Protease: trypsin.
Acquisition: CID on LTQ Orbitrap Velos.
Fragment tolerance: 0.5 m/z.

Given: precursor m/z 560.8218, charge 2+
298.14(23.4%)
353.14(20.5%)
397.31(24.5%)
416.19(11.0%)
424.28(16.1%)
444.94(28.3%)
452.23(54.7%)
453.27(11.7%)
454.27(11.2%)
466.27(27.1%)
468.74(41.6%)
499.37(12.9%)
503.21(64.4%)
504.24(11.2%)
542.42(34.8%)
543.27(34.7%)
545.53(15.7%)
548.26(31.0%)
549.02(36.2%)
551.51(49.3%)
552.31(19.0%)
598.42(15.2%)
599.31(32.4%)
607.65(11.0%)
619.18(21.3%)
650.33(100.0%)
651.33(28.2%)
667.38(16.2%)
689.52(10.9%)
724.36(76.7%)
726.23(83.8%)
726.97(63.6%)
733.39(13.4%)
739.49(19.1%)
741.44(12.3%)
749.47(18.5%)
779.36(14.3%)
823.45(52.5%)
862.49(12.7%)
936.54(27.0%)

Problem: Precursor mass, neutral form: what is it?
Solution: Applying (m/z − 1.00728) × 2 yields 1119.629 Da.

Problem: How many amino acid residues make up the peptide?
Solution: The peptide has 11 residues.

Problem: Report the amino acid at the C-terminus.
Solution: It is lysine (K).

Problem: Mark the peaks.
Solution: {"y4": 452.23, "y6 +SQ": 667.38, "y7 +G": 724.36, "y8 +V": 823.45, "y9 +I": 936.54, "y9++": 468.74, "b3 +AII": 298.14, "b4 +V": 397.31, "precursor-H2O++": 551.51, "y4 13C": 453.27}

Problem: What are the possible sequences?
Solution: AIIVGSQTFGK
Posterior probability: 0.99

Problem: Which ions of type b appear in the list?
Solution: b3 and b4.